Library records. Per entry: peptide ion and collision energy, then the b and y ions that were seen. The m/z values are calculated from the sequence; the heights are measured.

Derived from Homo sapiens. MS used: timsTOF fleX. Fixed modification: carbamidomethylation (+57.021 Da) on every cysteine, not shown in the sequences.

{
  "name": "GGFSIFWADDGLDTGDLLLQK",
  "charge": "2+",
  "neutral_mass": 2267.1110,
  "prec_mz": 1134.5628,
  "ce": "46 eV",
  "peakList": [[866.420, 69, "b8"], [887.520, 100, "y8"], [981.446, 39, "b9"], [1002.547, 94, "y9"], [1115.631, 48, "y10"], [1172.652, 43, "y11"]]
}

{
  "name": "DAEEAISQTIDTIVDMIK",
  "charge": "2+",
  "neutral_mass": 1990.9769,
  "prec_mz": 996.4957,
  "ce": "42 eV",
  "peakList": [[445.157, 28, "b4"], [934.491, 100, "y8"], [945.416, 74, "b9"], [1047.575, 41, "y9"], [1058.500, 28, "b10"], [1148.623, 40, "y10"], [1276.682, 11, "y11"], [1363.714, 41, "y12"]]
}

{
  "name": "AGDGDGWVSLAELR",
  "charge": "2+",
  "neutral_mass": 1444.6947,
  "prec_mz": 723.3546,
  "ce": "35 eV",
  "peakList": [[659.242, 28, "b7"], [688.399, 32, "y6"], [787.467, 14, "y7"], [845.342, 28, "b9"], [958.427, 38, "b10"], [973.547, 73, "y8"], [1029.464, 100, "b11"], [1030.568, 77, "y9"]]
}

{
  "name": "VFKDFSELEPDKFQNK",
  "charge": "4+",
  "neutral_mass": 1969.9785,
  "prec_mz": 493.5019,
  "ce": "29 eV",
  "peakList": [[853.409, 91, "b7"], [876.457, 15, "y7"], [966.493, 58, "b8"], [1005.500, 54, "y8"], [1118.584, 100, "y9"]]
}

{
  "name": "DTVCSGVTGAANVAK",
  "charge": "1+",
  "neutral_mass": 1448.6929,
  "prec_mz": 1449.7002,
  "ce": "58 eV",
  "peakList": [[820.351, 92, "b8"], [948.409, 36, "b10"], [974.527, 100, "y11"], [1019.446, 69, "b11"], [1233.626, 31, "y13"]]
}